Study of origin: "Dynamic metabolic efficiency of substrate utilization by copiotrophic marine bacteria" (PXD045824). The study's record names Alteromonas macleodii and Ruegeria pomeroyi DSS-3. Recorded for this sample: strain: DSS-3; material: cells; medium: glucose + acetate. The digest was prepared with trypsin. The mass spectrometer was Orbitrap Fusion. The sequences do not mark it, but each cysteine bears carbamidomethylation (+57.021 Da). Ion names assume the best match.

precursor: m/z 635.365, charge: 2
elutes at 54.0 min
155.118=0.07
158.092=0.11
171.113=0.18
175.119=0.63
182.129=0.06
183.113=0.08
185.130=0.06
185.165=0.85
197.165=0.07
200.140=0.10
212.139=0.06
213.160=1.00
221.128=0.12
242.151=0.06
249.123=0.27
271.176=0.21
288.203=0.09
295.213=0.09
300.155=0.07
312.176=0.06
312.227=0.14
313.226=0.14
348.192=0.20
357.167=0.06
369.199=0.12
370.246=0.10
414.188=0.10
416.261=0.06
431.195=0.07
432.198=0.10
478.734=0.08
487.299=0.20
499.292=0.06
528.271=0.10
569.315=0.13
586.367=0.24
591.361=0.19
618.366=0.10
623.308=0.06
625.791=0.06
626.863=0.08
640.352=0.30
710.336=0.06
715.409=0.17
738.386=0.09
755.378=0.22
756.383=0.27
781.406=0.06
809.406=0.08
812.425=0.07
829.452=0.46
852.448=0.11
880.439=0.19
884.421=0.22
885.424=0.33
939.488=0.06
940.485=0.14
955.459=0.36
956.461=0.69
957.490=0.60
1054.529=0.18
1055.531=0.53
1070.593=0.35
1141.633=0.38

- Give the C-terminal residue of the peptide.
  Arginine, R.

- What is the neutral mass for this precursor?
  1268.715 Da. Working: subtract the proton mass 1.00728 from the m/z, then multiply by 2.

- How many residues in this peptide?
  Residues: 11.

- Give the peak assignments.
  175.12 y1
288.20 y2
416.26 y3
487.30 y4
586.37 y5
715.41 y6
829.45 y7
1070.59 y9
1141.63 y10
200.14 b2
313.23 b3
158.09 y1-NH3
271.18 y2-NH3
812.43 y7-NH3
940.49 y8-NH3
182.13 b2-H2O
183.11 b2-NH3
295.21 b3-H2O
300.16 internal-EVA

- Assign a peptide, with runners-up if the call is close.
  #1 KALQNEVAQLR (99%)
Likely interfering peptide: VLVAEDASLGHR (2+), giving b2 213.16, y2 312.18, b3 312.23, y3 369.20, y5 569.32, y6 640.35, y7 755.38, y8 884.42, y9 955.46, y10 1054.53